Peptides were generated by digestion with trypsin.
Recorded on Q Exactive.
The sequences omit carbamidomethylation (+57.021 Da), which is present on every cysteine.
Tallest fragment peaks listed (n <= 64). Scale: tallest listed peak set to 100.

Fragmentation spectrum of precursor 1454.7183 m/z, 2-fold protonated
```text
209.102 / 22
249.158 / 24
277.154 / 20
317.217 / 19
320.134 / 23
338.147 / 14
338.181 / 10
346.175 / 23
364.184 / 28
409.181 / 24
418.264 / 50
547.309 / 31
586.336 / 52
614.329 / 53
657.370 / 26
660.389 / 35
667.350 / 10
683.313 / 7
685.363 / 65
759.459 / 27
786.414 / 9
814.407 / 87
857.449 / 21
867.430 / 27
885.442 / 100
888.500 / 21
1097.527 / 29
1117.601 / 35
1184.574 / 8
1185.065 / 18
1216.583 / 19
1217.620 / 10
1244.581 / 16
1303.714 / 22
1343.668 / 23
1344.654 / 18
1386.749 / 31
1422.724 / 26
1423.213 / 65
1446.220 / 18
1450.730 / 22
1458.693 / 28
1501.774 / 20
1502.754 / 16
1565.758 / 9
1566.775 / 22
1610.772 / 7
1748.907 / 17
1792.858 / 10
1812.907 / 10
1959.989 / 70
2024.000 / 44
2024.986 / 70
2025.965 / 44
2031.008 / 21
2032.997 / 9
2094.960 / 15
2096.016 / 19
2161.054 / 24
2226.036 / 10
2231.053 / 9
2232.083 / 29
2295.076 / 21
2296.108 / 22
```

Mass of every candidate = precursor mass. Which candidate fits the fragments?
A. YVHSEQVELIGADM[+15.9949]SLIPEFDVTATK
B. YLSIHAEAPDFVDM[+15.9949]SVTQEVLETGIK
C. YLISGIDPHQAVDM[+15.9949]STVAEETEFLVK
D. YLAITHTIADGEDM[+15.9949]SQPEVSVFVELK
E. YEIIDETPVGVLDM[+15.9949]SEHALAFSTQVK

Answer: B

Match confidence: 99%
Peak assignments: 885.442: b8, 814.407: b7, 2024.986: y18+i, 1959.989: y18-CH4SO, 685.363: b6, 614.329: b5, 586.336: a5, 418.264: y4, 2024.000: y18, 660.389: y6, 1117.601: y10, 1386.749: y13-CH4SO, 547.309: y5, 1097.527: b10, 1458.693: b13, 364.184: b3, 759.459: y7, 867.430: b8-H2O, 657.370: a6, 409.181: int HAEA, 249.158: a2, 320.134: int HAE-H2O, 1343.668: b12, 346.175: b3-H2O, 209.102: int HA, 1303.714: y12, 1450.730: y13, 888.500: y8, 2031.008: y19-CH4SO, 857.449: a8, 2295.076: y21, 277.154: b2, 1501.774: y14-CH4SO, 317.217: y3, 1216.583: y22^2, 1446.220: precursor-NH3^2, 1244.581: b11, 338.147: int HAE, 338.181: int SIH, 667.350: b6-H2O, 786.414: a7, 1565.758: y14, 2231.053: b20-H2O, 1184.574: y22-CH4SO^2